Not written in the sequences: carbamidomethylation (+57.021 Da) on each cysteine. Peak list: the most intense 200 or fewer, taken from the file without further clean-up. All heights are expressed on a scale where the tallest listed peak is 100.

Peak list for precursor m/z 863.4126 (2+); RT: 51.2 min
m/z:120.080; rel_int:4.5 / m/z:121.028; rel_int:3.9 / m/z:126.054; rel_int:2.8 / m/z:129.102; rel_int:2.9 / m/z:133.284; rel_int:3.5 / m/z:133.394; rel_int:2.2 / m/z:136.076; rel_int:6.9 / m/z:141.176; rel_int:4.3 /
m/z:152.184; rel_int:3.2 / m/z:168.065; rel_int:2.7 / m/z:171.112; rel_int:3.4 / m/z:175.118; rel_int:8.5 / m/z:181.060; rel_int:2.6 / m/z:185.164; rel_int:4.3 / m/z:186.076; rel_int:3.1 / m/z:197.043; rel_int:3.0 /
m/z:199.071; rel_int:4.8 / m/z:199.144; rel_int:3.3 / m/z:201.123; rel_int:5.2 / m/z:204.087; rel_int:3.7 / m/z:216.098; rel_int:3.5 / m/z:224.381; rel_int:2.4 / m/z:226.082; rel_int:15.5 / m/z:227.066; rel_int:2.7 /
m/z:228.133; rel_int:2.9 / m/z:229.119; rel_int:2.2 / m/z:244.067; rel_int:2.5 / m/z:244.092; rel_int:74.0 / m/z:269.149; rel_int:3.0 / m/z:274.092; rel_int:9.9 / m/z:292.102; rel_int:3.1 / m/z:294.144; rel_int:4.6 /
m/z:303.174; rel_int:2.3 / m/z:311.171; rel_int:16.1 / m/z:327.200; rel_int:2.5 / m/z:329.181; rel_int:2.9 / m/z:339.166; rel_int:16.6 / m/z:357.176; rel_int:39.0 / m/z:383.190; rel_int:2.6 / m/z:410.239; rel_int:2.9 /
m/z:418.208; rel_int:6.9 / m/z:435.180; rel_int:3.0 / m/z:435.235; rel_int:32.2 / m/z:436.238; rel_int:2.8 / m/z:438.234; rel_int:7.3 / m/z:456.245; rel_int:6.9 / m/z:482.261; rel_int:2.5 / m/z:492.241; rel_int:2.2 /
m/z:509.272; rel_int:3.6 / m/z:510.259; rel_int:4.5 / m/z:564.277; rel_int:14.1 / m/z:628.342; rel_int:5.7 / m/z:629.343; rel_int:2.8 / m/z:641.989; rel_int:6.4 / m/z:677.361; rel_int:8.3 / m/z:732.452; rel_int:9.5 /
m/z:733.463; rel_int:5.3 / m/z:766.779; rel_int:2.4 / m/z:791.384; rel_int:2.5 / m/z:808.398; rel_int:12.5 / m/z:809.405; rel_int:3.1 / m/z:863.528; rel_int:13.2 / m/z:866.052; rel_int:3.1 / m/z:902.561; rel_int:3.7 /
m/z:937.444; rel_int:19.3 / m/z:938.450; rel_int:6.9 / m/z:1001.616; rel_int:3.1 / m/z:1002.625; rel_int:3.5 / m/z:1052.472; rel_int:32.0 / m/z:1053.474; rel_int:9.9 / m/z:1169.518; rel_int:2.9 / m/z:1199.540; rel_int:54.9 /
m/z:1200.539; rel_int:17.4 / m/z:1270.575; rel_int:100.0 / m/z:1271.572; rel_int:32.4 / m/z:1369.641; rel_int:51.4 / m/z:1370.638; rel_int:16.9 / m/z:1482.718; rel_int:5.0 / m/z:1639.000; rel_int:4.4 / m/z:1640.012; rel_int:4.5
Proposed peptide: ENIVAFDEMIEPYR
Probability: 99%
Mods: none
Calculated mass: 1724.8080 Da
Explained intensity: 77%
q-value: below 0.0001
Measured neutral mass: 1724.811 Da
Residues whose order the peaks leave open: E1-N2, P12-Y13
Annotated peaks: 1270.575 is y10, 244.092 is b2, 1199.540 is y9, 1369.641 is y11, 357.176 is b3, 1271.572 is y10 M+1, 435.235 is y3, 1052.472 is y8, 937.444 is y7, 1200.539 is y9 M+1, 1370.638 is y11 M+1, 339.166 is b3-H2O, 226.082 is b2-H2O, 564.277 is y4, 808.398 is y6, 1053.474 is y8 M+1, 175.118 is y1, 677.361 is y5, 438.234 is b4-H2O, 418.208 is y3-NH3, 136.076 is imm(Y), 938.450 is y7 M+1, 456.245 is b4, 1482.718 is y12, 510.259 is b5-NH3, 120.080 is imm(F), 509.272 is b5-H2O, 216.098 is a2, 171.112 is internal-VA, 809.405 is y6 M+1, 228.133 is internal-NI, 329.181 is a3, 436.238 is y3 M+1, 227.066 is b2-NH3, 327.200 is internal-NIV

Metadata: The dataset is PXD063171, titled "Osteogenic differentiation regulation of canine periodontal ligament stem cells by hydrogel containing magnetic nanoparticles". The biological source of the sample is Canis lupus lupus. Sample details: material: periodontal ligament stem cells. enzyme=trypsin. The measurements were made on Q Exactive.